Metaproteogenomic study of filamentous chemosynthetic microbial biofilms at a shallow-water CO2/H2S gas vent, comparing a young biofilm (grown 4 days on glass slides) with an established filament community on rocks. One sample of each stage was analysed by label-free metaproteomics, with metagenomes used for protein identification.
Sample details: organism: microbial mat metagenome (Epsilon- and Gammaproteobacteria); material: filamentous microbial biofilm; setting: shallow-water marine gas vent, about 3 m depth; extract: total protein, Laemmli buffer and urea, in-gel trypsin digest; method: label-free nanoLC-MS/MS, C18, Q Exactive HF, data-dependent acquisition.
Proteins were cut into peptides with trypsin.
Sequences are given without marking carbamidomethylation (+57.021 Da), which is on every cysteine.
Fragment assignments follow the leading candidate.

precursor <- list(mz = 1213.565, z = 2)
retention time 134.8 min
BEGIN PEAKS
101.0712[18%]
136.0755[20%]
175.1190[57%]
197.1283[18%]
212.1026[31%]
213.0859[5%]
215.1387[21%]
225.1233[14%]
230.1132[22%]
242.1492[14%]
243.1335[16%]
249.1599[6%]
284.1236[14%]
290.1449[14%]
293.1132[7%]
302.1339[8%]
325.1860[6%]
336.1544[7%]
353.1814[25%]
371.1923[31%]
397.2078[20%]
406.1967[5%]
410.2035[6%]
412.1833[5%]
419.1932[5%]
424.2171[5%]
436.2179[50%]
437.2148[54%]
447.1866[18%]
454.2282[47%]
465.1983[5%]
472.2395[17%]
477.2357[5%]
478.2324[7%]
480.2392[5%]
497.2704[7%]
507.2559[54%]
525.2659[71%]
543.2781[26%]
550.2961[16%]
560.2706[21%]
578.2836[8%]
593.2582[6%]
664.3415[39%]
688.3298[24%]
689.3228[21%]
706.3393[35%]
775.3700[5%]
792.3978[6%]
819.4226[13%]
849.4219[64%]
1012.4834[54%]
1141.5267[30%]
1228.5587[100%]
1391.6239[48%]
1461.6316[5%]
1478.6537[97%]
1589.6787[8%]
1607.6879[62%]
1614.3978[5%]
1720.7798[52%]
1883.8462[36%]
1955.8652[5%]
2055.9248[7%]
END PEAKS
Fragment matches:
mz,ion
175.1190,y1 +R
290.1449,y2 +D
437.2148,y3 +F
550.2961,y4 +I
664.3415,y5 +N
792.3978,y6 +Q
849.4219,y7 +G
1012.4834,y8 +Y
1141.5267,y9 +E
1228.5587,y10 +S
1391.6239,y11 +Y
1478.6537,y12 +S
1607.6879,y13 +E
1720.7798,y14 +L
1883.8462,y15 +Y
2055.9248,y17 +TA
243.1335,b2 +EI
371.1923,b3 +Q
472.2395,b4 +T
543.2781,b5 +A
706.3393,b6 +Y
819.4226,b7 +L
775.3700,y6-NH3
1461.6316,y12-NH3
1589.6787,y13-H2O
225.1233,b2-H2O
353.1814,b3-H2O
454.2282,b4-H2O
525.2659,b5-H2O
688.3298,b6-H2O
215.1387,a2
212.1026,int QT-H2O
230.1132,int QT
242.1492,int IQ
293.1132,int EY
336.1544,int TAY
406.1967,int YLE
477.2357,int AYLE
101.0712,Imm-Q
136.0755,Imm-Y
Proposed sequence: EIQTAYLESYSEYGQNIFDR
Confidence: 70%
Could also be: EIQTAYLESYSEYGQNLFDR 30%
Precursor neutral mass: 2425.115 Da